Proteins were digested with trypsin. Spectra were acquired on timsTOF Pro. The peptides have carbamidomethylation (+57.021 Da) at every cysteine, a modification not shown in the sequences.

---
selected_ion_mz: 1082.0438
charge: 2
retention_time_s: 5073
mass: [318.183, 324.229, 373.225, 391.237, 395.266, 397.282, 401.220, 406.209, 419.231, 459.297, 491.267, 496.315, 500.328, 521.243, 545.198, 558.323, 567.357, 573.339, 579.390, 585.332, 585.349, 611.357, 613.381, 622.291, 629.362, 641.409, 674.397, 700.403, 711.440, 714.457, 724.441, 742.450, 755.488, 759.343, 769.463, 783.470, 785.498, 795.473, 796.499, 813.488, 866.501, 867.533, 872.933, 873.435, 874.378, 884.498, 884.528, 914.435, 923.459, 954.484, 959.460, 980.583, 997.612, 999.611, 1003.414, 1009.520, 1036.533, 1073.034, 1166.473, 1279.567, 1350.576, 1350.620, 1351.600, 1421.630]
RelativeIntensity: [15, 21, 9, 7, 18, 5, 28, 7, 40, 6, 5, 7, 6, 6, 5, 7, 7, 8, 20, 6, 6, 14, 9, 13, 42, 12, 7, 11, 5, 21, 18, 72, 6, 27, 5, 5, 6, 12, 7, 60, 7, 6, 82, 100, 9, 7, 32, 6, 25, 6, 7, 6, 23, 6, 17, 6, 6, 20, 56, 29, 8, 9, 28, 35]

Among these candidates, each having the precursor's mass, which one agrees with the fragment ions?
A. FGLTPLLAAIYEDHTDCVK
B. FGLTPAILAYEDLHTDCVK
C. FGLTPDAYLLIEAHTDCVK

A, FGLTPLLAAIYEDHTDCVK. Count of matched b and y ions: 20 for A, 14 for B and 9 for C.

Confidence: 99%
Peak identities: 318.18 -> b3, 324.23 -> internal-PLL, 391.24 -> a4, 395.27 -> internal-PLLA, 401.22 -> b4-H2O, 406.21 -> y3, 419.23 -> b4, 521.24 -> y4, 545.20 -> internal-YEDH, 579.39 -> internal-PLLAAI, 611.36 -> b6-H2O, 622.29 -> y5, 629.36 -> b6, 714.46 -> a7, 724.44 -> b7-H2O, 742.45 -> b7, 759.34 -> y6, 785.50 -> a8, 795.47 -> b8-H2O, 813.49 -> b8, 866.50 -> b9-H2O, 872.93 -> y15++, 873.44 -> y15++ isotope, 874.38 -> y7, 884.53 -> b9, 923.46 -> y16++, 959.46 -> b17++, 997.61 -> b10, 1003.41 -> y8, 1073.03 -> parent-H2O++, 1166.47 -> y9, 1279.57 -> y10, 1350.62 -> y11, 1421.63 -> y12